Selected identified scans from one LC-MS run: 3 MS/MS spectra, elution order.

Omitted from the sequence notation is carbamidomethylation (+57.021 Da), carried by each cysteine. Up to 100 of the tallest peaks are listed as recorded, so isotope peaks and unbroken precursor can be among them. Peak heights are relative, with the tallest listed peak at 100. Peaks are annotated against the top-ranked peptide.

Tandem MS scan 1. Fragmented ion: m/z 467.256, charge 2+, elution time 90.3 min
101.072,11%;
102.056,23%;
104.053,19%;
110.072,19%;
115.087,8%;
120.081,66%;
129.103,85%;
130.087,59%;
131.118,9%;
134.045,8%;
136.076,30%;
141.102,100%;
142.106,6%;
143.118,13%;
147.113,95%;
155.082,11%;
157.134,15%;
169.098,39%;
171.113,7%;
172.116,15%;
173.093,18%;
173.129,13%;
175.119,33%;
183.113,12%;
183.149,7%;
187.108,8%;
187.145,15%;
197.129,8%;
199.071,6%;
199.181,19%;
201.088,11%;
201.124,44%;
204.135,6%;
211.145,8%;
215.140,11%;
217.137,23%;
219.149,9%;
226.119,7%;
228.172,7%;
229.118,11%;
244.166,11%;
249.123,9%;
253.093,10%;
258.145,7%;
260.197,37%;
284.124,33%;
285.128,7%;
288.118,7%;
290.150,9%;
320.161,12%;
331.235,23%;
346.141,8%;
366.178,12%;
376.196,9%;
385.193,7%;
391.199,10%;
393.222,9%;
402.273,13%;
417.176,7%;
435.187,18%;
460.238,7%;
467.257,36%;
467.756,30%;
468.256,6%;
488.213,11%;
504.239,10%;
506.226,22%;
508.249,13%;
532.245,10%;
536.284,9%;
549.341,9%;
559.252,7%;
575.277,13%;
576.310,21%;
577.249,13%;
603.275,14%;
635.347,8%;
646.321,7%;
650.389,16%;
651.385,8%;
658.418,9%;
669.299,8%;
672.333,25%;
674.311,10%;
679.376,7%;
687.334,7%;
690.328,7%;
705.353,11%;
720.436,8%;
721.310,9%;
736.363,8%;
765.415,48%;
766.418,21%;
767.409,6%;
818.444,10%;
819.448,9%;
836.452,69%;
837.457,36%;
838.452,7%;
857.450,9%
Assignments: {"147.113": "y1", "260.197": "y2", "331.235": "y3", "402.273": "y4", "549.341": "y5", "650.389": "y6", "765.415": "y7", "836.452": "y8", "169.098": "b2", "284.124": "b3", "532.245": "b5", "603.275": "b6", "674.311": "b7", "129.103": "y1-H2O", "130.087": "y1-NH3", "818.444": "y8-H2O", "141.102": "a2", "646.321": "a7", "467.257": "precursor^2", "288.118": "int(ADT)", "290.150": "int(FAA)", "320.161": "int(TFA)", "391.199": "int(TFAA)", "435.187": "int(ADTF)", "120.081": "Imm-F", "142.106": "a2+i", "285.128": "b3+i", "467.756": "precursor^2+i", "468.256": "precursor^2+2i", "766.418": "y7+i", "819.448": "y8-H2O+i", "837.457": "y8+i"}
Sequence: PADTFAALK [0.99]

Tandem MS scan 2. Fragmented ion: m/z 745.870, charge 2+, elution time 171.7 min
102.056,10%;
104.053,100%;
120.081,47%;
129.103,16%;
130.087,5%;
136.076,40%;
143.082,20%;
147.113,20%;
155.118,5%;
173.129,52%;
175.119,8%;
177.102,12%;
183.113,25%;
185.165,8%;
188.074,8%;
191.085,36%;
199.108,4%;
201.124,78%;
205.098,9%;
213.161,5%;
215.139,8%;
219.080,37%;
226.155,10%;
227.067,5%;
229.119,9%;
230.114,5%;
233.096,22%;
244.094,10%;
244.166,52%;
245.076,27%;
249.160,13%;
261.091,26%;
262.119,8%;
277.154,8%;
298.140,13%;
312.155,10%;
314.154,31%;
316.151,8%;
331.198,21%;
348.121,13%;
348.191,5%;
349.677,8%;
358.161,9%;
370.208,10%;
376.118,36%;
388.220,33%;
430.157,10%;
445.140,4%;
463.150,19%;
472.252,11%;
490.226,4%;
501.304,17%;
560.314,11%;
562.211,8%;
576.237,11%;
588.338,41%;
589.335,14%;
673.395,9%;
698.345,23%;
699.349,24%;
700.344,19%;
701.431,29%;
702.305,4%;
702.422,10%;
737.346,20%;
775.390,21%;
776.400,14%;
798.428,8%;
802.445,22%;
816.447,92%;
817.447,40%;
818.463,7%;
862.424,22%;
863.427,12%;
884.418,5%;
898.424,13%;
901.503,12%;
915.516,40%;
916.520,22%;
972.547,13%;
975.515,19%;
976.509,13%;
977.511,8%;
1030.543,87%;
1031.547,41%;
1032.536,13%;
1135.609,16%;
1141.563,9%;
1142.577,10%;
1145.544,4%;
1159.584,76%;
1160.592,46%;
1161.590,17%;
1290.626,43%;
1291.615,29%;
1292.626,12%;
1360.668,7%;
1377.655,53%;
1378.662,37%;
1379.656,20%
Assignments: {"147.113": "y1", "244.166": "y2", "331.198": "y3", "388.220": "y4", "501.304": "y5", "588.338": "y6", "816.447": "y8", "915.516": "y9", "1030.543": "y10", "1159.584": "y11", "1290.626": "y12", "1377.655": "y13", "201.124": "b2", "576.237": "b5", "129.103": "y1-H2O", "130.087": "y1-NH3", "226.155": "y2-H2O", "370.208": "y4-H2O", "183.113": "b2-H2O", "314.154": "b3-H2O", "173.129": "a2", "191.085": "int(SM-CO)", "219.080": "int(SM)", "229.119": "int(DL)", "233.096": "int(MQ[+0.9840]-CO)", "245.076": "int(Q[+0.9840]D)", "261.091": "int(MQ[+0.9840])", "298.140": "int(DLS-H2O)", "316.151": "int(DLS)", "348.121": "int(SMQ[+0.9840])", "376.118": "int(MQ[+0.9840]D)", "463.150": "int(SMQ[+0.9840]D)", "104.053": "Imm-M", "817.447": "y8+i", "916.520": "y9+i", "1031.547": "y10+i", "1160.592": "y11+i", "1161.590": "y11+2i", "1378.662": "y13+i", "1379.656": "y13+2i"}
Sequence: ISMQ[+0.9840]DVDLSLGSPK [0.99]

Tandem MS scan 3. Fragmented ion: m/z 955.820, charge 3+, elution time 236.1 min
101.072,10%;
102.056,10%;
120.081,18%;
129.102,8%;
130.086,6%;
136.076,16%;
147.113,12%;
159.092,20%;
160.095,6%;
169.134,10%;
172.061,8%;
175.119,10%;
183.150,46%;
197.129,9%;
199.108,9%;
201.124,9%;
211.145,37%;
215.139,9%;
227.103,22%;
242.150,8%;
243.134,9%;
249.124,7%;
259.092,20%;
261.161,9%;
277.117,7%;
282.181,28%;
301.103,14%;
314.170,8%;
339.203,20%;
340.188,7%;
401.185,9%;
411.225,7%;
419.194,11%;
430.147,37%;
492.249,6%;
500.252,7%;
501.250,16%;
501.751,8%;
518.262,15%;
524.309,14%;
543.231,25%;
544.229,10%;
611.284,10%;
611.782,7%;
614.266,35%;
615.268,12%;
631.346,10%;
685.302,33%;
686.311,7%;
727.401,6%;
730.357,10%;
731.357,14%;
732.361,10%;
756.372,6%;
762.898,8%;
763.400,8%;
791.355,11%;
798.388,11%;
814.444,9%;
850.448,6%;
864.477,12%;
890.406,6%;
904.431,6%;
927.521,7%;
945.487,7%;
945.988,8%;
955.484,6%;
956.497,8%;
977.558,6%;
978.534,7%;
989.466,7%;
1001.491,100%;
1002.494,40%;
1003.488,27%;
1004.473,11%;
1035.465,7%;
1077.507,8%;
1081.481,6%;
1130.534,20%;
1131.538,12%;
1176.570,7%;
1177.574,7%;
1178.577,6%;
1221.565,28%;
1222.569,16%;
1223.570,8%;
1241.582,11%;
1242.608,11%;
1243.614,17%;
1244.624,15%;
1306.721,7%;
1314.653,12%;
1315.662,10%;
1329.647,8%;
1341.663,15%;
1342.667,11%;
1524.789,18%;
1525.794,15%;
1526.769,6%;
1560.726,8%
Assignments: {"175.119": "y1", "791.355": "y6", "904.431": "y7", "1001.491": "y8", "501.250": "y8^2", "1130.534": "y9", "1243.614": "y10", "1314.653": "y11", "1524.789": "y13", "762.898": "y13^2", "277.117": "b2", "419.194": "b4", "518.262": "b5", "631.346": "b6", "1341.663": "b12", "492.249": "y8-H2O^2", "401.185": "b4-H2O", "500.252": "b5-H2O", "102.056": "a1", "249.124": "a2", "242.150": "int(AAV)", "282.181": "int(PLA)", "314.170": "int(ALE)", "339.203": "int(PLQ)", "340.188": "int(EPL)", "411.225": "int(ALEP)", "524.309": "int(PLALE)", "101.072": "Imm-Q", "120.081": "Imm-F", "501.751": "y8^2+i", "763.400": "y13^2+i", "1002.494": "y8+i", "1131.538": "y9+i", "1244.624": "y10+i", "1315.662": "y11+i", "1342.667": "b12+i", "1525.794": "y13+i"}
Sequence: EFAAVLQDEPLQPLALEPLTEEEQR [0.99]

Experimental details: Species sampled: Homo sapiens. Sample details: material: cells; extract: HLA class I bound peptides (immunoprecipitation); fraction: SCX fraction 1. These are HCD spectra.